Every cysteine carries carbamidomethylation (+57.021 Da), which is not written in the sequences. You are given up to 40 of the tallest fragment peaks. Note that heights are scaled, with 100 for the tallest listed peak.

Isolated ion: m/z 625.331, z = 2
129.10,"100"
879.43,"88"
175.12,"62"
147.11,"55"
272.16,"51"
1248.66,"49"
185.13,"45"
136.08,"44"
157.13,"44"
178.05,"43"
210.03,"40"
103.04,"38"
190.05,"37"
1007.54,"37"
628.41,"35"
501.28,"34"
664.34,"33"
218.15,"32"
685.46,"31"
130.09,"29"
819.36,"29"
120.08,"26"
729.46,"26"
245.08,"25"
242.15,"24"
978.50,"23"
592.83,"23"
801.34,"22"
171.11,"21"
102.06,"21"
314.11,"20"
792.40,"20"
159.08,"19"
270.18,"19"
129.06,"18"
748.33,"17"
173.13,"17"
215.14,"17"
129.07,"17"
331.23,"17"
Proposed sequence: TGLVSQYPQTR - 99%
Modified residues: none; Matched intensity: 29%; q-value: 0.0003; Protein match: AP-1 complex subunit beta-1 (APL2, P36000); Position in protein: 33-43; Measured neutral mass: 1248.647 Da
Fragment matches: y1+ (175.12), y4+ (501.28), y5+ (664.34), y6+ (792.40), y7+ (879.43), y8+ (978.50), b2+ (159.08), b3+ (272.16), internal GLV (270.18), immonium Y (136.08)

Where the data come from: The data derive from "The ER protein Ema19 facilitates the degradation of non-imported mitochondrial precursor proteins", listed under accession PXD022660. Species in the dataset: Chlamydomonas reinhardtii and Saccharomyces cerevisiae. The sample: material: cell lysate; medium: full medium with 2% glucose; extract: GFP-Trap co-immunoprecipitation, on-bead tryptic digest. Protein digestion was performed with trypsin. What were the spectra measured on? Q Exactive HF. Fragment m/z values are singly charged equivalents where a charge could be assigned, and as recorded otherwise.